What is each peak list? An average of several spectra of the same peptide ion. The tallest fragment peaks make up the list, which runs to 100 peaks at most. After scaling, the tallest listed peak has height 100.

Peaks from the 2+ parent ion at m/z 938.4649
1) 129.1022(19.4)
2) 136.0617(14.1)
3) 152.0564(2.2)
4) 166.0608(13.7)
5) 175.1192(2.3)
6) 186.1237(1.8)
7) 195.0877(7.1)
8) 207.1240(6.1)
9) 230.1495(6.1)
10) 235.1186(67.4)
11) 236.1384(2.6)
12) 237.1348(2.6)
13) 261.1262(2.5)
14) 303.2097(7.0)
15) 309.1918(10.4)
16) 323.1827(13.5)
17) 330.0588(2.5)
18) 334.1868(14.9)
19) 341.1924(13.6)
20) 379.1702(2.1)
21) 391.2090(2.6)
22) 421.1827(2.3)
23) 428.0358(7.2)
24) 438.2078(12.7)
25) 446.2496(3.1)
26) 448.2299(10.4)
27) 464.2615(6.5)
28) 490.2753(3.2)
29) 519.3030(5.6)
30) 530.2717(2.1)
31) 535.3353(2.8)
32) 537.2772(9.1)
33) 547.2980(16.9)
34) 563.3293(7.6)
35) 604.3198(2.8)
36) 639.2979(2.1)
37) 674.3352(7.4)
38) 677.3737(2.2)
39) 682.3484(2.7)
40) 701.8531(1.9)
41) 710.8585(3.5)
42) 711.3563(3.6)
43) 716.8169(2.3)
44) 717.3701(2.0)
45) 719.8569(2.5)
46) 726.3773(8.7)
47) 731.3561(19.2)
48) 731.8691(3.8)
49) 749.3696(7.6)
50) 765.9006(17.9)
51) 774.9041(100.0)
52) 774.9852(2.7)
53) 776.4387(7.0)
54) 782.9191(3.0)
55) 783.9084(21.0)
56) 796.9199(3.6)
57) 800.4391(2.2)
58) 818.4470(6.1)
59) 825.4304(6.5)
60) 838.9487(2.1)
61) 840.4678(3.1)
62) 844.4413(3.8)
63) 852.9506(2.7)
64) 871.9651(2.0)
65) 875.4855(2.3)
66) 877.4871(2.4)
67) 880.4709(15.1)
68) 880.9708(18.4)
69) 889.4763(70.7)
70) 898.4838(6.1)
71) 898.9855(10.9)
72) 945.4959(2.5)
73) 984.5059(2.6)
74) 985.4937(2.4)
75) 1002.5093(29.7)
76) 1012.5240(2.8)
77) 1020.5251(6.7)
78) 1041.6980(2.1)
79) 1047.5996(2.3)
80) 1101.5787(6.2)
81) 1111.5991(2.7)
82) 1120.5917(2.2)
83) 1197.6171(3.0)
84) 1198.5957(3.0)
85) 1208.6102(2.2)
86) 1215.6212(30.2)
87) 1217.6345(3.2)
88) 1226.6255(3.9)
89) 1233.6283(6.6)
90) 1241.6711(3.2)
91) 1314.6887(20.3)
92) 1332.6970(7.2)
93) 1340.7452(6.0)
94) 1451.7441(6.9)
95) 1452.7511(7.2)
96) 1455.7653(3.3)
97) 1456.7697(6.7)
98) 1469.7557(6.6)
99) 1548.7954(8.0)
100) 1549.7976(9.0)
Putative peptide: TKPHVNVGTIGHVDH(+79.97)GK - 90%
Calculated monoisotopic mass: 1874.9152 Da
Backbone bonds with an ion: 9 of 16
Peak identities:
889.4763 prec-H3PO4++
129.1022 y1-H2O
309.1918 b3-H2O
563.3293 b5
776.4387 b7
464.2615 b4
230.1495 b2
1340.7452 b13
1455.7653 b14
1241.6711 b12
446.2496 b4-H2O
535.3353 a5
1047.5996 b10
677.3737 b6
186.1237 y2-H2O

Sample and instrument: The sample comes from Escherichia coli. Fragmentation = HCD.